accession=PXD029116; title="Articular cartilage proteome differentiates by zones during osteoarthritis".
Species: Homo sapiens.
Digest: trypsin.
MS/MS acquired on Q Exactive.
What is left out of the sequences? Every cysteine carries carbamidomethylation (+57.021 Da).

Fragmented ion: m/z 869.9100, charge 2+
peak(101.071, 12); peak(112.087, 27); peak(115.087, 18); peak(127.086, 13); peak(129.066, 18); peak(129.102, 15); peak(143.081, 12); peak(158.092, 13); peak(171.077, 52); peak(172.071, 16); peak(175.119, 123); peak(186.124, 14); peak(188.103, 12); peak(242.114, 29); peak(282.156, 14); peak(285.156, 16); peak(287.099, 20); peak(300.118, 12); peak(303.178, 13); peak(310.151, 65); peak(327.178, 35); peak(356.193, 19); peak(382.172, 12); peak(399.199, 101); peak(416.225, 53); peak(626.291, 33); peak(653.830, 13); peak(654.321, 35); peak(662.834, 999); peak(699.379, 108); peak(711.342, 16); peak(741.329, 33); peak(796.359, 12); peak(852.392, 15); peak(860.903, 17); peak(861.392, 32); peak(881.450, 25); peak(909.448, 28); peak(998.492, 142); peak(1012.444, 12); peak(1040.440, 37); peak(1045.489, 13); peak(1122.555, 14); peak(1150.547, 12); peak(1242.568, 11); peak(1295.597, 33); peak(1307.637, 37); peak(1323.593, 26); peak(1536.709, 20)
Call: GANGDP[Oxidation]GRP[Oxidation]GEP[Oxidation]GLP[Oxidation]GAR, 40%
Neutral mass: 1737.805 Da
Fragment matches:
ion	m/z
y1	175.119
y3	303.178
y4	416.225
y7	699.379
y10	998.492
y13 2+	662.834
b2	129.066
b8	741.329
b11	1040.440
b14	1323.593
y1-NH3	158.092
y4-NH3	399.199
y13-NH3	1307.637
y13-H2O 2+	653.830
y13-NH3 2+	654.321
y14-H2O 2+	711.342
a2	101.071
a11	1012.444
a14	1295.597
precursor-H2O 2+	860.903
precursor-NH3 2+	861.392
int(P[Oxidation]G-CO)	143.081
int(P[Oxidation]G)	171.077
int(NG)	172.071
int(P[Oxidation]GA)	242.114
int(NGD)	287.099
int(P[Oxidation]GE)	300.118
int(P[Oxidation]GR)	327.178
int(P[Oxidation]GRP[Oxidation]GE)	626.291
immonium R-NH3	112.087